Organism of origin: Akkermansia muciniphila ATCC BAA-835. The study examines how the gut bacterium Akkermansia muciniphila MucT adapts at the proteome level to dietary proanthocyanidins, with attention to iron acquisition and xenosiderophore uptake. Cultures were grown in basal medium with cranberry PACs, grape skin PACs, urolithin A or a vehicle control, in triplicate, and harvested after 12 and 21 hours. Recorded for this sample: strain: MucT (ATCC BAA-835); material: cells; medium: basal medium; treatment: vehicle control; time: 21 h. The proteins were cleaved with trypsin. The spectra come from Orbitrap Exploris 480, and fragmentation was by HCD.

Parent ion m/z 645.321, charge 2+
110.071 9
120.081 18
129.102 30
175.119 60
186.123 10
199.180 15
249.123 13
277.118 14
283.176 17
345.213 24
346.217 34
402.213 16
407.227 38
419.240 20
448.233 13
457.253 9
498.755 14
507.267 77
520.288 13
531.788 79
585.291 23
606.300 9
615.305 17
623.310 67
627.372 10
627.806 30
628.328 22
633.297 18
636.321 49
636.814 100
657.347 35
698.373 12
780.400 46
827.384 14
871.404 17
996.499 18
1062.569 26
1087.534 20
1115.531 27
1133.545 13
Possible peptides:
#1 FEAERHTPFR (99%)
Monoisotopic mass: 1288.6313 Da | Intensity explained: 52% | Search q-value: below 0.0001 | Protein: Signal peptidase I (Amuc_1465, B2UL14) | Position in protein: 233-242 | Protein's organism: Akkermansia muciniphila | Neutral mass: 1288.627 Da
Assigned peaks: p-NH3++ 636.814 | y8++ 507.267 | y1+ 175.119 | p-H2O++ 636.321 | y6++ 407.227 | y5+ 657.347 | b9+ 1115.531 | y3+ 419.240 | a9+ 1087.534 | y8-NH3+ 996.499 | imm F 120.081 | b5+ 633.297 | b7+ 871.404 | y3-NH3+ 402.213 | y8-NH3++ 498.755 | b2+ 277.118 | y4+ 520.288 | a2+ 249.123 | imm H 110.071